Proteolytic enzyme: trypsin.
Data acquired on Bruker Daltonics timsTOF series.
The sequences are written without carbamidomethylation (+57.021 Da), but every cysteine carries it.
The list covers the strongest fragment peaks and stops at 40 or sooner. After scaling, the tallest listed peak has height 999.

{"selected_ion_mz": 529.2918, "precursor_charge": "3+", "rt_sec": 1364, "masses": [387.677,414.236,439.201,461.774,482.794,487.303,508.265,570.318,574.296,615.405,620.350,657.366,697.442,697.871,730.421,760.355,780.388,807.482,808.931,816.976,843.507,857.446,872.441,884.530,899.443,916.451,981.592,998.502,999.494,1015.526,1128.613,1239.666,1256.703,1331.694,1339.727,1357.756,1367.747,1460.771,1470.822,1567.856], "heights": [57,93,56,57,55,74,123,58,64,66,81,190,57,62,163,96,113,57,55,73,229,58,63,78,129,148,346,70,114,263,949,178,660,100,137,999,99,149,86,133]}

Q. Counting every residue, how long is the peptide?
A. Length: 14 residues.

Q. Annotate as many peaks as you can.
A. y5 574.296, y7 +GE 760.355, y8 +R 916.451, y9 +V 1015.526, y9^2 508.265, y10 +I 1128.613, y11 +K 1256.703, y12 +T 1357.756, y13 +L 1470.822, y8-NH3 899.443, y9-NH3 998.502, y11-NH3 1239.666, y11-NH3^2 620.350, y12-H2O 1339.727, b13-NH3^2 697.871

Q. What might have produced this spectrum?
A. DLTKIVRGEAEQAR (0.99)

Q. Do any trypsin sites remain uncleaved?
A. Count: 2. Location: after K4 and R7.

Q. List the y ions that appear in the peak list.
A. y5, y7, y8, y9, y10, y11, y12 and y13.

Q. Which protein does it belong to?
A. Ribosome-recycling factor (frr, P0A807, Escherichia coli), residues 112 to 125.